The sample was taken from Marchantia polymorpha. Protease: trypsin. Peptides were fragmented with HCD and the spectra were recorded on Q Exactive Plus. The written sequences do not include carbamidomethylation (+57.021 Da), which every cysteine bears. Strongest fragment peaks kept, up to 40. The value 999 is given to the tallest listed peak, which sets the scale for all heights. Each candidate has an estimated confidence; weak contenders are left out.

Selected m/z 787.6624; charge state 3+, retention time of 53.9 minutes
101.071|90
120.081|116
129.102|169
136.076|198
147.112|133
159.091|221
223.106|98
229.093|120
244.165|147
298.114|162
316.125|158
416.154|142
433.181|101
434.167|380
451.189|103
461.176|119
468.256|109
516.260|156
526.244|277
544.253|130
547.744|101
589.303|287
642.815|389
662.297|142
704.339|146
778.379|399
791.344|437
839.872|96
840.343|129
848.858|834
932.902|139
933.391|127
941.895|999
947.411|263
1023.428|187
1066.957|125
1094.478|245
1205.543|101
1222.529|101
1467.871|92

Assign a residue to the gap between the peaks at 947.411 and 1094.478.
Here the gap is 147.067, a match for phenylalanine (F) with its residue mass of 147.068.

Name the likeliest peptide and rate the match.
1) GGNSYWN[Deamidated]GNSTQFGGEDGNKRD - very high

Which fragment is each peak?
y17^2 = 941.895 | y16^2 = 848.858 | y15^2 = 791.344 | y5 = 589.303 | y9 = 947.411 | y10 = 1094.478 | Imm-W = 159.091 | Imm-Y = 136.076 | y18^2 = 1023.428 | b4-H2O = 298.114 | b4 = 316.125 | y6 = 704.339 | y12^2 = 662.297 | y17-H2O^2 = 932.902 | y16-NH3^2 = 840.343 | y17-NH3^2 = 933.391 | y19^2 = 1066.957 | b3 = 229.093 | b5-H2O = 461.176 | Imm-F = 120.081 | y11 = 1222.529 | y10^2 = 547.744 | Imm-Q = 101.071

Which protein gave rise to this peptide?
UBX domain-containing protein (Mp_4g19030, A0AAF6BBG3), residues 454 to 475.